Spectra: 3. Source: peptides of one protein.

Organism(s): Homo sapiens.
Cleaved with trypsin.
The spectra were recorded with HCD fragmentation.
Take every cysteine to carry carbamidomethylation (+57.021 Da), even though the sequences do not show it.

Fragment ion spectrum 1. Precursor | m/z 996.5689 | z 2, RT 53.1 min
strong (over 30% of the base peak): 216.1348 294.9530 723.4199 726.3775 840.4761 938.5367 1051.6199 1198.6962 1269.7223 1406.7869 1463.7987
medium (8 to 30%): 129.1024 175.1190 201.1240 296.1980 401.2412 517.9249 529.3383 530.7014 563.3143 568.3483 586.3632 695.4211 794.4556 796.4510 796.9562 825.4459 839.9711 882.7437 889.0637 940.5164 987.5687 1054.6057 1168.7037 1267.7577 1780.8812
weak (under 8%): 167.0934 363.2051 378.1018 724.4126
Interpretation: LSISKGHAFILVYSITSR (confidence 99%)
Peaks accounted for: 175.12 [y1], 201.12 [b2], 216.13 [internal SK], 296.20 [b3-H2O], 363.21 [y3], 401.24 [b4], 529.34 [b5], 563.31 [y5], 568.35 [b6-H2O], 586.36 [b6], 695.42 [a7], 723.42 [b7], 726.38 [y6], 794.46 [b8], 796.45 [y14++], 796.96 [y14++ iso1], 825.45 [y7], 839.97 [y15++], 938.54 [y8], 987.57 [precursor-H2O++], 1051.62 [y9], 1054.61 [b10], 1198.70 [y10], 1269.72 [y11], 1406.79 [y12], 1463.80 [y13]

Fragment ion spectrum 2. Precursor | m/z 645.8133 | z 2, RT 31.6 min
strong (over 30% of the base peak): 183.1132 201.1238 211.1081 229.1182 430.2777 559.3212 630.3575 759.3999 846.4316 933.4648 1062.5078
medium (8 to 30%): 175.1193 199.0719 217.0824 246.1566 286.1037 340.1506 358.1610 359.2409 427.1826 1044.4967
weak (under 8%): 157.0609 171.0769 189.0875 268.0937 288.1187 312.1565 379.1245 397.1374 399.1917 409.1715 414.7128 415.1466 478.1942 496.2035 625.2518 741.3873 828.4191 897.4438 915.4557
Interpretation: EVQ[Deamidated]SSEAEALAR (confidence 99%)
Peaks accounted for: 175.12 [y1], 189.09 [internal Q[Deamidated]S-CO], 199.07 [internal Q[Deamidated]S-H2O], 201.12 [a2], 211.11 [b2-H2O], 217.08 [internal Q[Deamidated]S], 229.12 [b2], 246.16 [y2], 288.12 [internal SEA], 340.15 [b3-H2O], 358.16 [b3], 359.24 [y3], 414.71 [y8-H2O++], 427.18 [b4-H2O], 430.28 [y4], 559.32 [y5], 630.36 [y6], 741.39 [y7-H2O], 759.40 [y7], 828.42 [y8-H2O], 846.43 [y8], 915.46 [y9-H2O], 933.46 [y9], 1044.50 [y10-H2O], 1062.51 [y10]

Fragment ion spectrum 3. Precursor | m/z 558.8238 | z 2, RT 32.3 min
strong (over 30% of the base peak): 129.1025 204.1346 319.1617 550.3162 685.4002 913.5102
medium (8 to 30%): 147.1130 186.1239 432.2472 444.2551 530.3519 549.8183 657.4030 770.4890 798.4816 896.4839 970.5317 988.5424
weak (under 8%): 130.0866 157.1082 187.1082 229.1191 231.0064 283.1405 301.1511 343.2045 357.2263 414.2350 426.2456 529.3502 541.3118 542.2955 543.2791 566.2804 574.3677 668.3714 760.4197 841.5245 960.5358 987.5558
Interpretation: RTVSLQIDGK (confidence 99%)
Peaks accounted for: 129.10 [y1-H2O], 130.09 [y1-NH3], 147.11 [y1], 186.12 [y2-H2O], 187.11 [y2-NH3], 204.13 [y2], 229.12 [internal ID], 301.15 [y3-H2O], 319.16 [y3], 343.20 [b6++], 357.23 [b3], 414.24 [y4-H2O], 426.25 [b4-H2O], 432.25 [y4], 444.26 [b4], 542.30 [y5-H2O], 543.28 [y5-NH3], 549.82 [precursor-H2O++], 550.32 [precursor-NH3++], 657.40 [a6], 668.37 [b6-NH3], 685.40 [b6], 760.42 [y7], 770.49 [a7], 798.48 [b7], 896.48 [b8-NH3], 913.51 [b8], 960.54 [y9], 970.53 [b9]

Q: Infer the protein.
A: GTP-binding protein Di-Ras2 (DIRAS2, Q96HU8).

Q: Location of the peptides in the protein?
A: LSISKGHAFILVYSITSR (74-91), EVQSSEAEALAR (130-141), RTVSLQIDGK (172-181).

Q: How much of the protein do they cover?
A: They account for 40 of the protein's 199 residues (20%).